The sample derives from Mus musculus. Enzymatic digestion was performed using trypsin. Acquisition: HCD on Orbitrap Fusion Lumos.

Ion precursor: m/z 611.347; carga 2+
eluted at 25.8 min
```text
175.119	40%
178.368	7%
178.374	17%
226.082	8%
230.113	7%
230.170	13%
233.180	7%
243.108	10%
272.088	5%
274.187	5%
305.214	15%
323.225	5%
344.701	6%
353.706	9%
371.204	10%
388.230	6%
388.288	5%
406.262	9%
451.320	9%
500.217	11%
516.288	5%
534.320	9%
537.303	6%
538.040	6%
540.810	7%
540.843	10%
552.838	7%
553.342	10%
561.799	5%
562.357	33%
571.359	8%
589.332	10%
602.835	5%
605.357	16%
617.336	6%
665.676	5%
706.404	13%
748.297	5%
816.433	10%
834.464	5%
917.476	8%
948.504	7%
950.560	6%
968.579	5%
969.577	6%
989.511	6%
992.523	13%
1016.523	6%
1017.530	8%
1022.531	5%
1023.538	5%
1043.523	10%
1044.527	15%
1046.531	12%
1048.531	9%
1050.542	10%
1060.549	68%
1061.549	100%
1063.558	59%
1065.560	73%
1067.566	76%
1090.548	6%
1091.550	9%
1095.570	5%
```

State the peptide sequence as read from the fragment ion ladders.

Precursor: m/z 611.347; charge: 2+; neutral mass: 1220.679 Da.

Reading from the C-terminal end, the y series starts at water plus a proton (19.018):
y1 175.119: +156.101 = R
y2 274.187: +99.068 = V
y3 388.230: +114.043 = N
y4 516.288: +128.058 = Q
y5 617.336: +101.048 = T
y7 816.433: +199.097 = a gap, perhaps A + Q
Whole peptide (MH+) minus the last y ion: 405.25 = T with the terminal +304.21

b ladder, read from the N-terminal end, beginning with a proton (1.007):
b1 406.262: +405.255 = T with the terminal +304.21
b2 534.320: +128.058 = Q
b3 605.357: +71.037 = A
b4 706.404: +101.047 = T
b5 834.464: +128.060 = Q
b6 948.504: +114.040 = N
Going from the last b ion to the whole peptide (MH+ minus water): 255.17 = a gap, perhaps R + V

The matched peptide is (tmtpro)-TQATQNVR, calculated mass 1220.680 Da.

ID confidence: 99%
Fragment ions:
y1 175.119
y2 274.187
y3 388.230
y4 516.288
y5 617.336
y7 816.433
b1 406.262
b2 534.320
b3 605.357
b4 706.404
b5 834.464
b6 948.504
y3-17 371.204
prec-17^2+ 602.835
intact tag 305.214